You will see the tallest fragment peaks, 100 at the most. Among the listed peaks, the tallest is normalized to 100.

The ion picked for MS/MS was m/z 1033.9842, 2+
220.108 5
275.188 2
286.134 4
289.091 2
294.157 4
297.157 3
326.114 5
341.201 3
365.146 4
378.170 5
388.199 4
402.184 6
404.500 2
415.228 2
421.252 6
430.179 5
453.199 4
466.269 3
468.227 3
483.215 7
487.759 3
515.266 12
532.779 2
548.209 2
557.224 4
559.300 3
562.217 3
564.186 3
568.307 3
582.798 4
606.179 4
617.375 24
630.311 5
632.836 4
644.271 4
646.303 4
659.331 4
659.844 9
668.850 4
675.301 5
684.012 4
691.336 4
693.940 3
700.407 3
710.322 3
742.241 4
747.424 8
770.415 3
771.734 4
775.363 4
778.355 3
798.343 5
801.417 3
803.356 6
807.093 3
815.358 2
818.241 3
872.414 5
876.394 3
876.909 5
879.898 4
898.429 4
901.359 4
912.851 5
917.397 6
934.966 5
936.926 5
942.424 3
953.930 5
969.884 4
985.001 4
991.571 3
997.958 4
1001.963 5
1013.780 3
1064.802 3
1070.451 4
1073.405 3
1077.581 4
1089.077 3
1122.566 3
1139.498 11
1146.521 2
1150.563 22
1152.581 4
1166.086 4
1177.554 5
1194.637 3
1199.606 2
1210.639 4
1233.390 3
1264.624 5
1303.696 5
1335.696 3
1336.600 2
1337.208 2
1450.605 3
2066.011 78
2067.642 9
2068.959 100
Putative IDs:
#1 LC(cam)QIC(cam)QNPFC(cam)EPVFVR: highly likely, 90%
Mods: carbamidomethylation on C2, carbamidomethylation on C5 and carbamidomethylation on C10
Elemental formula: C90H139N25O25S3
Backbone bonds with an ion: 7 of 15
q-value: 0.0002
From protein: Transforming growth factor-beta receptor-associated protein 1 (TGFBRAP1, Q8WUH2)
Residues: 817-832
Organism: Homo sapiens
Neutral mass: 2065.954 Da
Fragment ions: b3 at 402.184 | y3 at 421.252 | b4 at 515.266 | y5 at 617.375 | b5 at 675.301 | a6 at 775.363 | b6 at 803.356 | b7 at 917.397 | y9 at 1150.563 | y10 at 1264.624 | b11 at 1450.605

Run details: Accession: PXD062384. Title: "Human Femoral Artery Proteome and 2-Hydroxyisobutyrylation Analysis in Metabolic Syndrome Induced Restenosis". Sample source (organism): Homo sapiens. Peptides were produced with trypsin as the protease. The mass spectrometer was timsTOF Pro. Charge deconvolution was applied to those fragments whose charge was readable.